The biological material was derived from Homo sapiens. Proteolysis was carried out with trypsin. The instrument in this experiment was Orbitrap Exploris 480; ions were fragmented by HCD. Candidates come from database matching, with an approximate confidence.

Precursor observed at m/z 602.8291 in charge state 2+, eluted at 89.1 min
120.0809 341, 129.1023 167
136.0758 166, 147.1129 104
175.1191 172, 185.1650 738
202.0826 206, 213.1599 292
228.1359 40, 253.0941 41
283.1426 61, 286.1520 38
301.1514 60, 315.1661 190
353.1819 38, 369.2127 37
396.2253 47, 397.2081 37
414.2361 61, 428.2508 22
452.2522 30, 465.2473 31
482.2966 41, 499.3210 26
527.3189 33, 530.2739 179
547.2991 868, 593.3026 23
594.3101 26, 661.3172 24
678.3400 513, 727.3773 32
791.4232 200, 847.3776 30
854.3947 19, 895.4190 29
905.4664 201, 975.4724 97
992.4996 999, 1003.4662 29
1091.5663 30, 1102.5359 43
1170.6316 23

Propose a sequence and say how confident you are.
* LVSNLMPFQR	0.99

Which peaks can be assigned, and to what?
* 120.08 = Imm-F
* 175.12 = y1
* 185.17 = a2
* 202.08 = internal-SN
* 213.16 = b2
* 228.14 = internal-NL
* 283.14 = internal-VSN-H2O
* 286.15 = y2-NH3
* 301.15 = internal-VSN
* 315.17 = internal-SNL
* 396.23 = b4-H2O
* 397.21 = b4-NH3
* 414.24 = b4
* 499.32 = a5
* 527.32 = b5
* 530.27 = y4-NH3
* 547.30 = y4
* 594.31 = precursor-NH3²⁺
* 661.32 = y5-NH3
* 678.34 = y5
* 791.42 = y6
* 905.47 = y7
* 975.47 = y8-NH3
* 992.50 = y8
* 1091.57 = y9